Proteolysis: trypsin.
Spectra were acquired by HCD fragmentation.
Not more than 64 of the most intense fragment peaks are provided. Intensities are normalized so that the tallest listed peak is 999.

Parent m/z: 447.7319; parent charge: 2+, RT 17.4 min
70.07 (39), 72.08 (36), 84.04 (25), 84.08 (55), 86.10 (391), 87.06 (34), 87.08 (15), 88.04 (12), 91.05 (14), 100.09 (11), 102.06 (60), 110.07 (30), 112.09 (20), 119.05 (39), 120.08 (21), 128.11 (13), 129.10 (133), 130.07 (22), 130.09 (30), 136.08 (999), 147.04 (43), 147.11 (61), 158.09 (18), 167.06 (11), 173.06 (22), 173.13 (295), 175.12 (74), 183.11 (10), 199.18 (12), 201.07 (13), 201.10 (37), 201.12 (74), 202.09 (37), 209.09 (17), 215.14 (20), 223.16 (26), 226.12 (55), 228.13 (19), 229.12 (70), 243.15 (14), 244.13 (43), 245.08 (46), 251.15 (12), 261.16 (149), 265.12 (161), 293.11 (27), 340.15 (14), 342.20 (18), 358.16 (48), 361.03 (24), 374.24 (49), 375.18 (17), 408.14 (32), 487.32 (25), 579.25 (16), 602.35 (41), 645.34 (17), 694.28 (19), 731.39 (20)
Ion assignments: y1 +K at 147.11, y2 +N at 261.16, y3 +L at 374.24, y4 +L at 487.32, y5 +D at 602.35, y6 +E at 731.39, b2 +YE at 293.11, b3 +D at 408.14, y1-H2O at 129.10, y1-NH3 at 130.09, y2-H2O at 243.15, y2-NH3 at 244.13, a2 at 265.12, int(DL-CO) at 201.12, int(LN) at 228.13, int(DL) at 229.12, int(ED) at 245.08, int(EDL-H2O) at 340.15, int(DLL) at 342.20, int(EDL) at 358.16, imm. E-H2O at 84.04, imm. K-NH3 at 84.08, imm. L/I at 86.10, imm. N at 87.06, imm. D at 88.04, imm. E at 102.06, imm. Y at 136.08
Suggested sequence: YEDLLNK
Estimated confidence: 95%
Modifications: none
Molecular formula: C40H63N9O14
Theoretical neutral mass: 893.4494 Da
Bond coverage: 6 of 6
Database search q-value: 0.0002
Stretches of unproven order: none